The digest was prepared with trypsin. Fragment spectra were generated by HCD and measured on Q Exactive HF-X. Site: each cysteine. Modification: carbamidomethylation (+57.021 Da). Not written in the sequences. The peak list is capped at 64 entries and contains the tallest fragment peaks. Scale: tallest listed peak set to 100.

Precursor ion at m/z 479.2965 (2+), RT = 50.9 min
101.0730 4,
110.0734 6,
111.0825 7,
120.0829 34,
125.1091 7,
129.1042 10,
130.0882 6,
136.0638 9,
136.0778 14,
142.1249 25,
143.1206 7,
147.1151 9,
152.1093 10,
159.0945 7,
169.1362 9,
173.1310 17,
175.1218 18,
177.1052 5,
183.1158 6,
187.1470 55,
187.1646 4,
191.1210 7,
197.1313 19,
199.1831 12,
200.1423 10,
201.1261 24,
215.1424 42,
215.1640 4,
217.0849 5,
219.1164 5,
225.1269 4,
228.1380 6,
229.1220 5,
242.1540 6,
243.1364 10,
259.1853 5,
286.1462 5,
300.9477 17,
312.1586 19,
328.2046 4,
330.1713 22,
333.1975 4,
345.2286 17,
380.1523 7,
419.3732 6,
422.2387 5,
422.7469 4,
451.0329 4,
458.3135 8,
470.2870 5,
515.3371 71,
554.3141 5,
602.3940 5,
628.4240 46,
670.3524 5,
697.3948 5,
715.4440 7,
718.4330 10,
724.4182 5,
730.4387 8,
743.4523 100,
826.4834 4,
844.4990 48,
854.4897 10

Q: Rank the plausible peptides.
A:
1) LTDLGLGLR - 99%

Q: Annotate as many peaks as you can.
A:
mz,ion
743.4523,y7
515.3371,y5
187.1470,a2
844.4990,y8
628.4240,y6
215.1424,b2
201.1261,int DL-CO
330.1713,b3
312.1586,b3-H2O
197.1313,b2-H2O
175.1218,y1
345.2286,y3
458.3135,y4
228.1380,int GLG
217.0849,int TD
470.2870,precursor-H2O^2
286.1462,int DLG
229.1220,int DL
328.2046,y3-NH3
826.4834,y8-H2O